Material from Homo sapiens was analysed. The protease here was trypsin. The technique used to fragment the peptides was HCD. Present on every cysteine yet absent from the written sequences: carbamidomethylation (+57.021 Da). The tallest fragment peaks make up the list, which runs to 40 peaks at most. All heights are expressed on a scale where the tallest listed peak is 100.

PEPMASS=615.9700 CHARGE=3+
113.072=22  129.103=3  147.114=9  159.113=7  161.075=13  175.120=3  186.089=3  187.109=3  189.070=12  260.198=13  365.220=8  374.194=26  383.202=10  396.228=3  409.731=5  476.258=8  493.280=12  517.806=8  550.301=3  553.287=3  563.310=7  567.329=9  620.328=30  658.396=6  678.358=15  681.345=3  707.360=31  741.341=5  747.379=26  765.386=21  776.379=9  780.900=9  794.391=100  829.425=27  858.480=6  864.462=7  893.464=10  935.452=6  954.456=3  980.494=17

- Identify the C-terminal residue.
  Lysine, K.

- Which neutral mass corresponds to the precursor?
  Taking the proton mass 1.00728 off the m/z and then multiplying by 3 gives 1844.888 Da.

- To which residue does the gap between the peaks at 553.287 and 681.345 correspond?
  The gap comes to 128.058. The residue that fits is glutamine (Q), residue mass 128.059.

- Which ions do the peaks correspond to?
  147.114 = y(1)+ +K, 260.198 = y(2)+ +I, 563.310 = y(5)+ +SSE, 620.328 = y(6)+ +G, 707.360 = y(7)+ +S, 794.391 = y(8)+ +S, 893.464 = y(9)+ +V, 980.494 = y(10)+ +S, 780.900 = y(16)++, 829.425 = y(17)++ +P, 189.070 = b(2)+ +GM, 553.287 = b(6)+, 681.345 = b(7)+ +Q, 129.103 = y(1)-H2O+, 776.379 = y(8)-H2O+, 935.452 = b(10)-H2O+, 161.075 = a(2)+, 159.113 = int SV-CO, 186.089 = int QG, 187.109 = int SV, 365.220 = int PPGL, 396.228 = int PGLQ, 493.280 = int PPGLQ, 550.301 = int PPGLQG

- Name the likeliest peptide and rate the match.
  GMPPGLQGQSVSSGSSEIK [0.90]

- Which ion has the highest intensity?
  Ion y(8)+ is the peak at m/z 794.391: the last 8 residues (SSGSSEIK), charge 1+.

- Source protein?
  Transcription factor 4 (TCF4, P15884), residues 496 to 514.

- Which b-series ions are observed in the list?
  b2, b6 and b7.